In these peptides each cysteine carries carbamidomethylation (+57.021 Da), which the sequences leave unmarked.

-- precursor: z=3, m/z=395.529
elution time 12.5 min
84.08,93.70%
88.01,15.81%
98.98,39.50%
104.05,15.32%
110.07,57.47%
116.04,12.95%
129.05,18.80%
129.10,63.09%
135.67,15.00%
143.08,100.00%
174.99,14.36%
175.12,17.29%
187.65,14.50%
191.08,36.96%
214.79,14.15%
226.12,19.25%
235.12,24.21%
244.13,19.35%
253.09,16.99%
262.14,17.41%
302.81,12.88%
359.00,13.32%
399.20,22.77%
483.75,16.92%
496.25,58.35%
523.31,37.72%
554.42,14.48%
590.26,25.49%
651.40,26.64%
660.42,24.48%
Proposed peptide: SMDKQVPHDK
Match probability: 99%
Modified residues: none
Formula: C49H81N15O17S
Calculated monoisotopic mass: 1183.5656 Da
Bond coverage: 5 of 9
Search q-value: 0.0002
Observed mass: 1183.565 Da
Matched peaks: 84.08 immonium K-NH3, 104.05 immonium M, 110.07 immonium H, 129.10 y1-H2O, 191.08 a2, 244.13 y2-H2O, 262.14 y2, 399.20 y3, 483.75 y8^2, 496.25 y4, 590.26 b5

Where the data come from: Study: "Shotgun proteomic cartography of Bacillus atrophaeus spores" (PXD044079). The sample comes from Bacillus atrophaeus ATCC 9372. Sample conditions: strain: ATCC 9372; material: spores; extract: SDS-PAGE single band, trypsin digest. Proteolytic enzyme: trypsin. Run on Q Exactive HF.